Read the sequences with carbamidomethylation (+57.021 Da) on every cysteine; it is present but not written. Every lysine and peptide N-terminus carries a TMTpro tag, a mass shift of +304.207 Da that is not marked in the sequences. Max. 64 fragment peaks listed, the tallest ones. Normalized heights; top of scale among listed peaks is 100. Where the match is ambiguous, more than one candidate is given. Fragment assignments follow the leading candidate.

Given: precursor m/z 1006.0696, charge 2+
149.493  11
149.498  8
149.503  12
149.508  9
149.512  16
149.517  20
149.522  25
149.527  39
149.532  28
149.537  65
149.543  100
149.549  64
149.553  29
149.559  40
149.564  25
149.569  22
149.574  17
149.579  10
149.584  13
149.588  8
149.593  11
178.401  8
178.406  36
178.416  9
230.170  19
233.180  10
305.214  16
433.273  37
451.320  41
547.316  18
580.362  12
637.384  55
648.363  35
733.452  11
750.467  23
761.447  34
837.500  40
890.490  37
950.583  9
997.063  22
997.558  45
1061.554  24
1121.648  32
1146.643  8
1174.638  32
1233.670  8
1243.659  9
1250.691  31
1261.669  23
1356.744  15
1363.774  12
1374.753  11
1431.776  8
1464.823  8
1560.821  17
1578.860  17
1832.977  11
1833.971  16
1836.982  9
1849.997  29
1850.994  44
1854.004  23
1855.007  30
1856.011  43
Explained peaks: y1 = 451.320, y2 = 580.362, y3 = 637.384, y4 = 750.467, y5 = 837.500, y6 = 950.583, y8 = 1121.648, y9 = 1250.691, y10 = 1363.774, y11 = 1464.823, y12 = 1578.860, b1 = 433.273, b2 = 547.316, b3 = 648.363, b4 = 761.447, b5 = 890.490, b7 = 1061.554, b8 = 1174.638, b9 = 1261.669, b10 = 1374.753, b11 = 1431.776, b12 = 1560.821, y9-NH3 = 1233.670, b9-H2O = 1243.659, b10-H2O = 1356.744, a4 = 733.452, a8 = 1146.643, p-H2O++ = 997.063, p-NH3++ = 997.558, intact tag = 305.214
Leading candidate: QNTIENGLSLGEK
Reliability: 99%
PTMs: only the fixed ones
Elemental formula: C74[13C]14H149N19[15N]4O29
Calculated monoisotopic mass: 2010.1243 Da
Explained intensity: 45%
Bonds covered: 11 of 12
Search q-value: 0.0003
Precursor neutral mass: 2010.125 Da
Residues the ladder does not order: N6-G7

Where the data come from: This sample is of Homo sapiens origin. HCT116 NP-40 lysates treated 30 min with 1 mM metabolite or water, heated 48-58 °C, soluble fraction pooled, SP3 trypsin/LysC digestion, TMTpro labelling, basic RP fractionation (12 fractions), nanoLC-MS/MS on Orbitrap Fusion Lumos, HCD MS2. Peptides were generated by digestion with trypsin. Mass spectrometer: Orbitrap Fusion Lumos. Fragmentation method: HCD.